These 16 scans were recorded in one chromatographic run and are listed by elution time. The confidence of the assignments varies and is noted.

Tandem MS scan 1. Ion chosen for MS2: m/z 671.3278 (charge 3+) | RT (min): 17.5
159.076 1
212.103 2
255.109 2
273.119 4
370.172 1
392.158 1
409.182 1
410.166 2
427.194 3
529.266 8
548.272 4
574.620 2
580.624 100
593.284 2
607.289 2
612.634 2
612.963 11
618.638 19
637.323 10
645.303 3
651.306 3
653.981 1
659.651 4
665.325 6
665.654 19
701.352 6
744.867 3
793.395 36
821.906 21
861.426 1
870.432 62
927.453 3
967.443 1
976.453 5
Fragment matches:
| m/z | ion |
|---|---|
| 580.624 | y(17)+++ |
| 870.432 | y(17)++ |
| 793.395 | y(15)++ |
| 821.906 | y(16)++ |
| 618.638 | y(18)+++ |
| 665.654 | precursor-NH3+++ |
| 637.323 | y(11)++ |
| 701.352 | y(13)++ |
| 665.325 | precursor-H2O+++ |
| 976.453 | b(12)-H2O |
| 273.119 | b(3) |
| 744.867 | y(14)++ |
| 427.194 | b(5) |
| 927.453 | y(18)++ |
| 410.166 | b(5)-NH3 |
| 255.109 | b(3)-H2O |
| 212.103 | int(NP) |
| 861.426 | y(17)-H2O++ |
| 370.172 | b(4) |
| 159.076 | b(2) |
| 409.182 | b(5)-H2O |
Shortlist:
1. ASNPGPSGAPGTRQHFSTSR [0.90]

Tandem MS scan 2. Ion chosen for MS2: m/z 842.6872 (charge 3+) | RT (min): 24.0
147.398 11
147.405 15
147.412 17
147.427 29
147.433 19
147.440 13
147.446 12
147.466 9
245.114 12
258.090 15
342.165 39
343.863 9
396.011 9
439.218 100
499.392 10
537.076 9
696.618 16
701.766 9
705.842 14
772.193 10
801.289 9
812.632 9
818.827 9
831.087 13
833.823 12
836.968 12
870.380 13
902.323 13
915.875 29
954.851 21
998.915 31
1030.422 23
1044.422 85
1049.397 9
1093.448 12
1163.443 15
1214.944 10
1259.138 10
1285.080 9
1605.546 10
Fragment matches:
| m/z | ion |
|---|---|
| 439.218 | y(4) |
| 1044.422 | b(18)++ |
| 342.165 | y(3) |
| 915.875 | b(16)++ |
| 258.090 | b(2) |
| 245.114 | y(2) |
| 818.827 | b(14)++ |
Shortlist:
1. PC[Carbamidomethyl]PPKC[Carbamidomethyl]PSSC[Carbamidomethyl]PHAC[Carbamidomethyl]PPPC[Carbamidomethyl]PPPE [0.90]

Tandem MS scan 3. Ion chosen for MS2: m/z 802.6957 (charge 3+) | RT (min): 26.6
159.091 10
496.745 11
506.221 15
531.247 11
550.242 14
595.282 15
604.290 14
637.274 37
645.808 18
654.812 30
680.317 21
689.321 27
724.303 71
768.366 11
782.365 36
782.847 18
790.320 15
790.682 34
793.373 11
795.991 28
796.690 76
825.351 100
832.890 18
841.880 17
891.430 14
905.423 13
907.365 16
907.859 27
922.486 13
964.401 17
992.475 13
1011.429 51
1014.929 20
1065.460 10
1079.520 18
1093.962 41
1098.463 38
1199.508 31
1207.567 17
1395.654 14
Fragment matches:
| m/z | ion |
|---|---|
| 825.351 | y(7) |
| 796.690 | precursor-H2O+++ |
| 724.303 | y(6) |
| 1011.429 | y(8) |
| 1098.463 | y(9) |
| 637.274 | y(5) |
| 782.365 | b(13)-H2O++ |
| 1199.508 | y(10) |
| 654.812 | b(11)++ |
| 689.321 | b(12)-H2O++ |
| 1079.520 | b(9) |
| 782.847 | b(13)-NH3++ |
| 832.890 | b(14)-H2O++ |
| 645.808 | b(11)-H2O++ |
| 841.880 | b(14)++ |
| 1207.567 | b(10) |
| 595.282 | b(10)-H2O++ |
| 506.221 | y(8)++ |
| 891.430 | b(7) |
| 550.242 | y(4) |
| 1395.654 | b(12) |
| 604.290 | b(10)++ |
| 992.475 | b(8) |
| 496.745 | b(8)++ |
| 531.247 | b(9)-H2O++ |
| 159.091 | immonium W |
Shortlist:
1. SEIRYNQTSQTSWTSSC[Carbamidomethyl]TNR [0.99]

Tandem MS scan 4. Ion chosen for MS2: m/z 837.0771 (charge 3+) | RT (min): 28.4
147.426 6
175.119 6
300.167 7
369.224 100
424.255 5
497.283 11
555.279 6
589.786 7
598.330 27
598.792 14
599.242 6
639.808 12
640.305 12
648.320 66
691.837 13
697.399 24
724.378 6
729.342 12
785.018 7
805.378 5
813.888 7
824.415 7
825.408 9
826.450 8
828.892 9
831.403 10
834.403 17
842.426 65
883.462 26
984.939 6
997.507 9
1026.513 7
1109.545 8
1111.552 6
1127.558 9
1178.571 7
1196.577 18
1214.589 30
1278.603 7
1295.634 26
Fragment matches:
| m/z | ion |
|---|---|
| 369.224 | y(3) |
| 648.320 | y(12)++ |
| 842.426 | b(9) |
| 1214.589 | b(13) |
| 598.330 | y(5) |
| 1295.634 | y(12) |
| 883.462 | y(8) |
| 697.399 | y(6) |
| 1196.577 | b(13)-H2O |
| 834.403 | y(16)++ |
| 691.837 | y(13)++ |
| 640.305 | y(12)-NH3++ iso1 |
| 639.808 | y(12)-NH3++ |
| 497.283 | y(4) |
| 831.403 | precursor-NH3+++ |
| 1127.558 | b(12) |
| 997.507 | y(9) |
| 1109.545 | b(12)-H2O |
| 824.415 | b(9)-H2O |
| 1278.603 | y(12)-NH3 |
| 1026.513 | b(11) |
| 175.119 | y(1) |
| 1111.552 | y(10) |
| 599.242 | int(PSNNGE) |
| 424.255 | b(5) |
Shortlist:
1. IPGGVSTTEPSTSPSNNGEVTQPPR [0.99]

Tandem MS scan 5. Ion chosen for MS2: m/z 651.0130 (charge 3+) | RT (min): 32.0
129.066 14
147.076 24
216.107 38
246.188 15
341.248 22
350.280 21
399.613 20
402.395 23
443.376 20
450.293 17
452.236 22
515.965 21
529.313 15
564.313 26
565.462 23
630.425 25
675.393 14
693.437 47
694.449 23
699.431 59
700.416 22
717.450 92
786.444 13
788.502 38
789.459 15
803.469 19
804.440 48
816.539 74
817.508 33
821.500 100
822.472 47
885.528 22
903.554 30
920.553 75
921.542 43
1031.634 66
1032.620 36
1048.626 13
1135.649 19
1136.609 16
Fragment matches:
| m/z | ion |
|---|---|
| 564.313 | y(5) |
| 452.236 | y(8)-NH3++ |
| 529.313 | b(5) |
Shortlist:
1. SRLTATSVSQVQENGFVK [0.60]

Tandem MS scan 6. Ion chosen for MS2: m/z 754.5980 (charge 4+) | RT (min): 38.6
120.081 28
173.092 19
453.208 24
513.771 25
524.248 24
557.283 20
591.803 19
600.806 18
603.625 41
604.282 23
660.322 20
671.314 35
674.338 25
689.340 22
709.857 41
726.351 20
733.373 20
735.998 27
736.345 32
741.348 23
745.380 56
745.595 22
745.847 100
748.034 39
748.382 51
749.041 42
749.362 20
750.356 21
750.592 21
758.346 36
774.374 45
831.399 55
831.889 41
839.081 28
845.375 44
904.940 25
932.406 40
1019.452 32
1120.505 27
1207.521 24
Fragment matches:
| m/z | ion |
|---|---|
| 831.399 | b(16)++ |
| 774.374 | b(15)++ |
| 845.375 | y(7) |
| 603.625 | b(17)+++ |
| 709.857 | b(14)++ |
| 932.406 | y(8) |
| 758.346 | y(6) |
| 671.314 | y(5) |
| 1019.452 | y(9) |
| 120.081 | immonium F |
| 1120.505 | y(10) |
| 674.338 | b(13)++ |
| 513.771 | b(10)++ |
| 904.940 | b(17)++ |
| 1207.521 | y(11) |
| 453.208 | y(3) |
| 524.248 | y(4) |
| 750.356 | precursor-NH3++++ |
| 557.283 | b(11)++ |
| 591.803 | b(12)-H2O++ |
| 173.092 | int(TA) |
| 600.806 | b(12)++ |
Shortlist:
1. ARSHTVTTTASSFAENFSTSSSSFAYDR [0.99]

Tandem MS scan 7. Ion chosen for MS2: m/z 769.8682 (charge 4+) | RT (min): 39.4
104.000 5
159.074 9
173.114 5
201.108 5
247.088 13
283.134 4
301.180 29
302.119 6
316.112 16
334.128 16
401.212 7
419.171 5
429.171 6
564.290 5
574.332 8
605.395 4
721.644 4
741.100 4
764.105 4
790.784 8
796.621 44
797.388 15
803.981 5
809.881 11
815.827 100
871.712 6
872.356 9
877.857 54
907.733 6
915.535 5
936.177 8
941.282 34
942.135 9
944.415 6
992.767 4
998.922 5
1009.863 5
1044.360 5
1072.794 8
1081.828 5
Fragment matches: no ion series assigned
Shortlist:
1. MDSLWGPGAGSHPFGVHNSRLSPDLC[Carbamidomethyl]PGK [0.60]

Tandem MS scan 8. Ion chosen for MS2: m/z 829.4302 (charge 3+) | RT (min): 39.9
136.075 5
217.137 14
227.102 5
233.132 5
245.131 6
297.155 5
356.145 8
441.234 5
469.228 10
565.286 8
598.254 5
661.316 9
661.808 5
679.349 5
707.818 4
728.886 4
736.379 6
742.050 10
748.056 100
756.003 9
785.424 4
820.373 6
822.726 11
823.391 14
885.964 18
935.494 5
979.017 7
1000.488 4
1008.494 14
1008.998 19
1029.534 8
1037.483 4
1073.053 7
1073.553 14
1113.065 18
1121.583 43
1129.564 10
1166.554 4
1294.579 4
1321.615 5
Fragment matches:
| m/z | ion |
|---|---|
| 748.056 | y(22)+++ |
| 1121.583 | y(22)++ |
| 885.964 | y(17)++ |
| 1113.065 | y(22)-NH3++ |
| 217.137 | a(2) |
| 1073.553 | y(21)++ iso1 |
| 1029.534 | y(20)++ |
| 979.017 | y(19)++ |
| 1073.053 | y(21)++ |
| 245.131 | b(2) |
| 935.494 | y(18)++ |
| 679.349 | y(13)++ |
| 785.424 | y(15)++ |
| 728.886 | y(14)++ |
Shortlist:
1. MLPSTSVNSLVQGNGVLNSRDAAR [0.90]

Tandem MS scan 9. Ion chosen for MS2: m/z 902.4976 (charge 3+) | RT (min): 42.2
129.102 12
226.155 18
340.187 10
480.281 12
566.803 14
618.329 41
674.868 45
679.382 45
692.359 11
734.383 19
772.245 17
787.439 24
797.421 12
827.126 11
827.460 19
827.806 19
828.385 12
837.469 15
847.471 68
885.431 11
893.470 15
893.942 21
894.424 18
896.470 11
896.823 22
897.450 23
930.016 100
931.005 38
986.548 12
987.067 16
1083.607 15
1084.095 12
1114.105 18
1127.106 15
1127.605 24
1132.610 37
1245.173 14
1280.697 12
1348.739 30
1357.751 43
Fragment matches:
| m/z | ion |
|---|---|
| 930.016 | y(17)++ |
| 847.471 | b(8) |
| 679.382 | y(12)++ |
| 674.868 | b(13)++ |
| 1357.751 | y(12) |
| 618.329 | b(12)++ |
| 1132.610 | y(10) |
| 1348.739 | b(13) |
| 1127.605 | y(21)++ iso1 |
| 787.439 | b(15)++ |
| 896.823 | precursor-NH3+++ |
| 827.460 | b(16)-NH3++ |
| 734.383 | b(7) |
| 226.155 | int(PK) |
| 1083.607 | y(20)++ |
| 1127.106 | y(21)++ |
| 566.803 | y(10)++ |
| 986.548 | y(18)++ |
| 129.102 | y(1)-H2O |
| 480.281 | y(4) |
| 692.359 | y(6) |
| 340.187 | b(3) |
Shortlist:
1. PELLSGHIPPGHIPKPIVMPDYVAK [0.90]

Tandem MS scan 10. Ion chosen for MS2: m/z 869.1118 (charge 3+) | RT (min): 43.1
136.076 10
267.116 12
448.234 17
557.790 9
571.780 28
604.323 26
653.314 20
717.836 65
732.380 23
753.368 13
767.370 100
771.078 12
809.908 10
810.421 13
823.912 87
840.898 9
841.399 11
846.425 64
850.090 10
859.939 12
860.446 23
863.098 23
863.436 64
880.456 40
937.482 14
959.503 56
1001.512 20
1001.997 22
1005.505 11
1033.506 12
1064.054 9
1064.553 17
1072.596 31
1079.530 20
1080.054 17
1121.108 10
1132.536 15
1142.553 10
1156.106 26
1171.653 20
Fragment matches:
| m/z | ion |
|---|---|
| 767.370 | b(12)++ |
| 823.912 | b(13)++ |
| 717.836 | b(11)++ |
| 846.425 | y(7) |
| 863.436 | precursor-NH3+++ |
| 959.503 | y(8) |
| 880.456 | b(14)++ |
| 1072.596 | y(9) |
| 571.780 | b(9)++ |
| 604.323 | y(5) |
| 1156.106 | y(19)++ |
| 732.380 | y(6) |
| 863.098 | precursor-H2O+++ |
| 653.314 | b(10)++ |
| 1171.653 | y(10) |
| 1001.512 | b(16)++ |
| 1079.530 | b(18)++ |
| 448.234 | y(3) |
| 1064.553 | y(17)++ iso1 |
| 937.482 | b(15)++ |
| 267.116 | a(2) |
| 771.078 | y(19)+++ |
| 1005.505 | b(8) |
| 1142.553 | b(9) |
| 136.076 | immonium Y |
| 1064.054 | y(17)++ |
Shortlist:
1. YMAIC[Carbamidomethyl]RPLHYEVIINQGVC[Carbamidomethyl]LR [0.99]

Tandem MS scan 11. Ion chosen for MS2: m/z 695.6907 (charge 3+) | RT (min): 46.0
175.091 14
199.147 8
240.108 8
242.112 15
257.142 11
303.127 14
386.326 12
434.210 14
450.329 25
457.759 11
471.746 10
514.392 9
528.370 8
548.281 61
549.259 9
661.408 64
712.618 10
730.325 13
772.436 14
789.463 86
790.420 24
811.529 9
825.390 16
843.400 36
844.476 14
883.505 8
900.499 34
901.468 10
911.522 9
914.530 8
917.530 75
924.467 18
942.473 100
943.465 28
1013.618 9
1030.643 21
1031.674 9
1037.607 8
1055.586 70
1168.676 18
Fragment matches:
| m/z | ion |
|---|---|
| 434.210 | y(3) |
Shortlist:
1. MDTASHSLVLLQQLNMQR [0.60]

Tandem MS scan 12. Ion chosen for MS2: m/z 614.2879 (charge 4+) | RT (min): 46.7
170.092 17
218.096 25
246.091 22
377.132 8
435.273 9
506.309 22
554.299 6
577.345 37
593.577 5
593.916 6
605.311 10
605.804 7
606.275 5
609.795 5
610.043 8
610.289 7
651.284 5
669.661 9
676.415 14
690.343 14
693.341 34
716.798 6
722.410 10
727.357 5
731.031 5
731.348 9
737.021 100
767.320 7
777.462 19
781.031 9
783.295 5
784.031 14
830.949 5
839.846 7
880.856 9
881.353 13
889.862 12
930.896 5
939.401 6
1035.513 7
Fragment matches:
| m/z | ion |
|---|---|
| 737.021 | y(19)+++ |
| 577.345 | y(5) |
| 693.341 | y(18)+++ |
| 218.096 | a(2) |
| 506.309 | y(4) |
| 246.091 | b(2) |
| 777.462 | y(7) |
| 676.415 | y(6) |
| 881.353 | b(15)-NH3++ |
| 889.862 | b(15)++ |
| 669.661 | y(17)+++ |
| 435.273 | y(3) |
| 880.856 | b(15)-H2O++ |
| 377.132 | b(3) |
| 554.299 | y(14)+++ |
| 593.916 | b(15)+++ iso1 |
| 939.401 | b(16)++ |
| 593.577 | b(15)+++ |
| 830.949 | y(14)++ |
Shortlist:
1. NMMAAC[Carbamidomethyl]DPRHGC[Carbamidomethyl]YLTVAAIFR [0.90]

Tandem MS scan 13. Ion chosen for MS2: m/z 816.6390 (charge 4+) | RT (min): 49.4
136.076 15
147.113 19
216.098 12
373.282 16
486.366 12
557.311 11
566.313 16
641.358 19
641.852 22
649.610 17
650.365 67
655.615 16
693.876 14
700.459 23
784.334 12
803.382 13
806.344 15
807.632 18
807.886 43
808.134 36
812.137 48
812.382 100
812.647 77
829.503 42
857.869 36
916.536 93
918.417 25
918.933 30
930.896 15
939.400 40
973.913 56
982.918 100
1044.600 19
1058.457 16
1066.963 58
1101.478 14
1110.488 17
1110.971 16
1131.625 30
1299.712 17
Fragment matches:
| m/z | ion |
|---|---|
| 812.382 | precursor-NH3++++ |
| 982.918 | b(16)++ |
| 916.536 | y(8) |
| 650.365 | y(12)++ |
| 1066.963 | b(18)++ |
| 973.913 | b(16)-H2O++ |
| 812.137 | precursor-H2O++++ |
| 829.503 | y(7) |
| 939.400 | b(15)++ |
| 857.869 | b(14)++ |
| 1131.625 | y(10) |
| 918.417 | b(7) |
| 700.459 | y(6) |
| 641.852 | y(12)-NH3++ |
| 641.358 | y(12)-H2O++ |
| 1044.600 | y(9) |
| 147.113 | y(1) |
| 1299.712 | y(12) |
| 1110.488 | b(19)++ |
| 655.615 | b(16)+++ |
| 566.313 | y(10)++ |
| 373.282 | y(3) |
| 1058.457 | b(9)-H2O |
| 930.896 | b(15)-NH3++ |
| 136.076 | immonium Y |
| 1101.478 | b(19)-H2O++ |
| 693.876 | y(13)++ |
| 784.334 | b(13)++ |
| 216.098 | int(SQ) |
| 486.366 | y(4) |
| 557.311 | y(10)-H2O++ |
Shortlist:
1. EFFDHKNGTPFSC[Carbamidomethyl]FYSPASQSEDVILIK [0.90]

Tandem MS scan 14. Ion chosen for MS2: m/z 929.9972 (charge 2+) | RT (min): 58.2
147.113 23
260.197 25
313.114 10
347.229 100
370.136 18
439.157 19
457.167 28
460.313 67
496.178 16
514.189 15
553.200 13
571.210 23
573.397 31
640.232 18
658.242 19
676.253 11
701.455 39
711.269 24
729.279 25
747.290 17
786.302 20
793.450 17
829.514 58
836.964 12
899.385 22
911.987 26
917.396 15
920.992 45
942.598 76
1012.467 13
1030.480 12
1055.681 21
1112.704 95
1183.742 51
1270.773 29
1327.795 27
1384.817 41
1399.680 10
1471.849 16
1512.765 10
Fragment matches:
| m/z | ion |
|---|---|
| 347.229 | y(3) |
| 1112.704 | y(10) |
| 942.598 | y(8) |
| 460.313 | y(4) |
| 829.514 | y(7) |
| 1183.742 | y(11) |
| 920.992 | precursor-H2O++ |
| 1384.817 | y(14) |
| 701.455 | y(6) |
| 573.397 | y(5) |
| 1270.773 | y(12) |
| 457.167 | b(6)-H2O |
| 1327.795 | y(13) |
| 729.279 | b(10)-H2O |
| 260.197 | y(2) |
| 147.113 | y(1) |
| 571.210 | b(8)-H2O |
| 899.385 | b(12)-H2O |
| 1055.681 | y(9) |
| 786.302 | b(11)-H2O |
| 658.242 | b(9)-H2O |
| 370.136 | b(5)-H2O |
| 793.450 | y(17)++ |
| 747.290 | b(10) |
| 1471.849 | y(15) |
| 917.396 | b(12) |
| 514.189 | b(7)-H2O |
| 1012.467 | b(13)-H2O |
| 1030.480 | b(13) |
| 836.964 | y(18)++ |
| 676.253 | b(9) |
| 1512.765 | b(17) |
| 313.114 | b(4)-H2O |
| 1399.680 | b(16) |
Shortlist:
1. EGSGGSGGSAGLLQQILSLK [0.99]

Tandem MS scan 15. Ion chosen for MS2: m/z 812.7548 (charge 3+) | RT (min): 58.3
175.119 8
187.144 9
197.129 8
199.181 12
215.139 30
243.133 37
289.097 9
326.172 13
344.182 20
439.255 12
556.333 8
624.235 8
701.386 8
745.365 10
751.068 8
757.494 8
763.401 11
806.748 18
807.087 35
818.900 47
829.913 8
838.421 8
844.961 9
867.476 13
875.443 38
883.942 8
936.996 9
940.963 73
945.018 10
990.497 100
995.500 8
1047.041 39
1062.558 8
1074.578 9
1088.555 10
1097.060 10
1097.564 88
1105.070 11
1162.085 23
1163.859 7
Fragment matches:
| m/z | ion |
|---|---|
| 990.497 | y(16)++ |
| 1097.564 | y(18)++ |
| 940.963 | y(15)++ |
| 818.900 | y(13)++ |
| 1047.041 | y(17)++ |
| 875.443 | y(14)++ |
| 243.133 | b(2) |
| 807.087 | precursor-H2O+++ iso1 |
| 215.139 | a(2) |
| 1162.085 | y(19)++ |
| 344.182 | b(3) |
| 806.748 | precursor-H2O+++ |
| 326.172 | b(3)-H2O |
| 439.255 | b(4)-H2O |
| 745.365 | y(12)++ |
| 1088.555 | y(18)-H2O++ |
| 556.333 | b(5) |
| 1062.558 | b(9) |
Shortlist:
1. IETIVMIFDC[Carbamidomethyl]EGLGLKHFWK [0.90]

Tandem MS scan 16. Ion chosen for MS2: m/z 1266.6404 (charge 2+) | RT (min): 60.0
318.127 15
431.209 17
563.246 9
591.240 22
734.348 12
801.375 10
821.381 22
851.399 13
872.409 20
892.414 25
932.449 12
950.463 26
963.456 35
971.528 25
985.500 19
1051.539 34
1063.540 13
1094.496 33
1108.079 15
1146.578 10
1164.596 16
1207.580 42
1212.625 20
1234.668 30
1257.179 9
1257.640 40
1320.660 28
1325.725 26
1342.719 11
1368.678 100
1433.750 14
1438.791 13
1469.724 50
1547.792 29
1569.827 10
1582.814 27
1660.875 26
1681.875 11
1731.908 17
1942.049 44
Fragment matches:
| m/z | ion |
|---|---|
| 1942.049 | y(19) |
| 1207.580 | y(12) |
| 1257.640 | precursor-H2O++ |
| 963.456 | y(10) |
| 1051.539 | y(20)++ |
| 1094.496 | y(11) |
| 1547.792 | y(15) |
| 1320.660 | y(13) |
| 1660.875 | y(16) |
| 971.528 | y(19)++ |
| 892.414 | y(9) |
| 591.240 | b(4) |
| 821.381 | y(8) |
| 872.409 | b(7) |
| 1212.625 | b(10) |
| 985.500 | b(8) |
| 431.209 | b(3) |
| 1731.908 | y(17) |
| 318.127 | b(2) |
| 1108.079 | y(21)++ |
| 1433.750 | y(14) |
| 1438.791 | b(12) |
| 734.348 | y(7) |
| 1569.827 | b(13) |
| 801.375 | b(6) |
| 563.246 | a(4) |
Shortlist:
1. MWLC[Carbamidomethyl]PLALNLILMAASGAAC[Carbamidomethyl]EVK [0.99]

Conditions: Recorded for this sample: run type: standard. The data were collected using HCD fragmentation. Origin: chemical peptide synthesis.